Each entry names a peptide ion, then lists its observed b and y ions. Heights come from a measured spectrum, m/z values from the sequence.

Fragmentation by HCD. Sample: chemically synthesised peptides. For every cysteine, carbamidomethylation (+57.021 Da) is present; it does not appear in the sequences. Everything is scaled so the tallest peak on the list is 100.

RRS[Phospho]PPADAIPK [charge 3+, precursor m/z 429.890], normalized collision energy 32
<pre>
147.113 <20> <y1>
157.108 <4> <b2 2+>
240.608 <14> <b3 2+>
244.166 <72> <y2>
313.210 <3> <b2>
337.660 <2> <b5 2+>
356.205 <4> <y7 2+>
373.179 <6> <b6 2+>
404.732 <9> <y8 2+>
428.287 <2> <y4>
430.692 <100> <b7 2+>
466.211 <63> <b8 2+>
480.208 <5> <b3>
522.753 <8> <b9 2+>
571.279 <2> <b10 2+>
614.351 <2> <y6>
711.404 <6> <y7>
808.456 <8> <y8>
860.377 <9> <b7>
931.415 <16> <b8>
</pre>

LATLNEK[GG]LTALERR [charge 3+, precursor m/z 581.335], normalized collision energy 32
<pre>
166.114 <3> <y2 2+>
175.119 <12> <y1>
185.128 <17> <b2>
286.176 <6> <b3>
331.220 <7> <y2>
429.761 <2> <y7 2+>
550.830 <8> <y8 2+>
615.352 <11> <y9 2+>
672.373 <61> <y10 2+>
728.915 <37> <y11 2+>
779.439 <100> <y12 2+>
784.444 <4> <b13 2+>
814.958 <53> <y13 2+>
</pre>

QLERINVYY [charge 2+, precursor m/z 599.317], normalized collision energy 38
<pre>
182.081 <58> <y1>
242.150 <10> <b2>
345.145 <33> <y2>
371.193 <16> <b3>
377.714 <10> <b6 2+>
527.294 <19> <b4>
640.378 <9> <b5>
754.421 <100> <b6>
853.489 <50> <b7>
956.484 <20> <y7>
1016.552 <6> <b8>
1069.568 <6> <y8>
</pre>

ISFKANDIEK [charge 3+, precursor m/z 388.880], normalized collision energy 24
<pre>
147.113 <3> <y1>
201.123 <3> <b2>
276.155 <1> <y2>
409.224 <10> <y7 2+>
482.759 <21> <y8 2+>
526.275 <100> <y9 2+>
618.309 <2> <y5>
689.346 <11> <y6>
776.394 <2> <b7>
817.441 <5> <y7>
</pre>

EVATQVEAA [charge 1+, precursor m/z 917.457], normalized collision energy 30
<pre>
161.092 <9> <y2>
229.118 <34> <b2>
300.155 <29> <b3>
401.203 <100> <b4>
529.262 <92> <b5>
628.330 <82> <b6>
757.373 <15> <b7>
828.410 <14> <b8>
</pre>

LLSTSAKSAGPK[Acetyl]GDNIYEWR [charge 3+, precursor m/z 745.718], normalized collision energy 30
<pre>
175.119 <10> <y1>
227.175 <43> <b2>
314.207 <5> <b3>
361.198 <27> <y2>
490.241 <12> <y3>
653.304 <40> <y4>
660.323 <18> <y10 2+>
688.833 <6> <y11 2+>
724.352 <2> <y12 2+>
766.388 <10> <y5>
791.925 <2> <b16 2+>
831.915 <11> <y14 2+>
859.488 <2> <b9>
867.434 <15> <y15 2+>
880.431 <23> <y6>
910.950 <22> <y16 2+>
916.510 <8> <b10>
961.474 <19> <y17 2+>
995.458 <11> <y7>
1004.990 <100> <y18 2+>
1013.563 <9> <b11>
1052.480 <48> <y8>
1061.532 <15> <y19 2+>
1222.585 <5> <y9>
1319.638 <13> <y10>
1376.659 <20> <y11>
1447.696 <10> <y12>
1534.729 <18> <y13>
</pre>

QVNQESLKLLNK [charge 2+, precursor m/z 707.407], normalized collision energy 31
<pre>
147.113 <31> <y1>
228.134 <46> <b2>
261.156 <100> <y2>
342.177 <34> <b3>
374.240 <47> <y3>
470.236 <5> <b4>
472.792 <1> <y8 2+>
487.324 <49> <y4>
520.790 <2> <b9 2+>
536.822 <8> <y9 2+>
593.843 <46> <y10 2+>
599.278 <5> <b5>
615.419 <33> <y5>
634.354 <10> <b11 2+>
643.377 <13> <y11 2+>
686.310 <2> <b6>
728.503 <18> <y6>
799.394 <5> <b7>
815.535 <52> <y7>
944.578 <40> <y8>
1040.573 <14> <b9>
1072.636 <17> <y9>
1153.658 <8> <b10>
1186.679 <70> <y10>
1267.700 <4> <b11>
1285.747 <5> <y11>
</pre>

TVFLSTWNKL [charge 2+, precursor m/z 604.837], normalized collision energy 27
<pre>
132.102 <4> <y1>
201.123 <51> <b2>
260.197 <7> <y2>
348.192 <26> <b3>
374.240 <7> <y3>
431.245 <2> <y7 2+>
461.276 <3> <b4>
504.779 <5> <y8 2+>
548.308 <2> <b5>
560.319 <7> <y4>
661.367 <10> <y5>
748.399 <50> <y6>
861.483 <30> <y7>
1008.551 <100> <y8>
1107.620 <2> <y9>
</pre>

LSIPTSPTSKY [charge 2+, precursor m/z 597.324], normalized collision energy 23
<pre>
182.081 <1> <y1>
201.123 <8> <b2>
314.207 <5> <b3>
440.724 <41> <y8 2+>
497.266 <21> <y9 2+>
595.309 <4> <y5>
682.341 <3> <y6>
783.388 <3> <y7>
880.441 <100> <y8>
993.525 <6> <y9>
1080.557 <4> <y10>
</pre>

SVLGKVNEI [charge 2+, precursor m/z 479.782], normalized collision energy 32
<pre>
132.102 <21> <y1>
187.108 <89> <b2>
261.145 <4> <y2>
300.192 <2> <b3>
357.213 <1> <b4>
375.187 <7> <y3>
386.732 <4> <y7 2+>
474.256 <3> <y4>
485.308 <1> <b5>
584.377 <4> <b6>
602.351 <12> <y5>
659.372 <67> <y6>
698.420 <3> <b7>
772.456 <100> <y7>
827.462 <8> <b8>
</pre>

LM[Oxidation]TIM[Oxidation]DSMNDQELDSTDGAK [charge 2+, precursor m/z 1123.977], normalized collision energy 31
<pre>
147.113 <24> <y1>
218.150 <9> <y2>
261.127 <93> <b2>
275.171 <49> <y3>
362.174 <100> <b3>
390.198 <18> <y4>
475.258 <17> <b4>
491.246 <27> <y5>
578.278 <85> <y6>
693.305 <73> <y7>
806.389 <51> <y8>
886.851 <8> <y16 2+>
935.432 <36> <y9>
1063.490 <29> <y10>
1178.517 <28> <y11>
1292.560 <42> <y12>
1423.601 <14> <y13>
1510.633 <13> <y14>
1625.660 <11> <y15>
1772.695 <34> <y16>
1986.827 <6> <y18>
</pre>